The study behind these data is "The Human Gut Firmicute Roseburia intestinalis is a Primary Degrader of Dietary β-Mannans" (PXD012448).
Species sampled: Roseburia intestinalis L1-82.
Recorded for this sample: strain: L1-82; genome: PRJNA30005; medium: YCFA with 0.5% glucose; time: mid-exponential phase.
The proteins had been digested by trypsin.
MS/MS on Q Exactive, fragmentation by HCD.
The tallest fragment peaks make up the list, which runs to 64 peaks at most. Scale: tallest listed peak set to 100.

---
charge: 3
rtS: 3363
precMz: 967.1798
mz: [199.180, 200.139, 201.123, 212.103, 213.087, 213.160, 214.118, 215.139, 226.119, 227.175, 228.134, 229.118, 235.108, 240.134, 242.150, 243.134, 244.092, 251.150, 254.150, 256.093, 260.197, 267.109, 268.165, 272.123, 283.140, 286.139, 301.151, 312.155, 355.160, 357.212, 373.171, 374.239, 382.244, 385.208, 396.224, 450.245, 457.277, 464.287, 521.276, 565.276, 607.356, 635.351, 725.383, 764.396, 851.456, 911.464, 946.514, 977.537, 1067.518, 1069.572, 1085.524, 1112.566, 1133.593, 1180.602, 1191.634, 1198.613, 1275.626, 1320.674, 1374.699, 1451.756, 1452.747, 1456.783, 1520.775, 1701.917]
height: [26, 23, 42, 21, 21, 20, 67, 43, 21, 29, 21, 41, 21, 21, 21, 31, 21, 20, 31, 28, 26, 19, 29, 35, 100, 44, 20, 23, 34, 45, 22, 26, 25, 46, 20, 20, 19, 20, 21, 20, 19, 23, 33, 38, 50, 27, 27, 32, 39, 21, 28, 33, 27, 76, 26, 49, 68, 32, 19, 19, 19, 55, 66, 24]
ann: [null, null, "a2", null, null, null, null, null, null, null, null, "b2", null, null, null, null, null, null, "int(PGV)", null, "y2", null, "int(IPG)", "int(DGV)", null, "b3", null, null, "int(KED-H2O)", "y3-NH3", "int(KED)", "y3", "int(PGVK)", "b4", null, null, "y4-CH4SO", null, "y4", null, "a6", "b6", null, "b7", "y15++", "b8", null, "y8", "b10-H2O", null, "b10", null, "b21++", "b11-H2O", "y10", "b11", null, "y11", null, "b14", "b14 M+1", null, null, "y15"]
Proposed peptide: IDGVLHEFSSIPGVKEDVTEIIM[+15.9949]NIK
Assignment confidence: high
PTMs: oxidation on M23
Chemical formula: C129H211N31O42S
Bonds covered: 16 of 25
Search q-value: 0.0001
Protein: DNA-directed RNA polymerase subunit alpha (rpoA, C7GCX5)
Location: 58-83
Observed mass: 2898.518 Da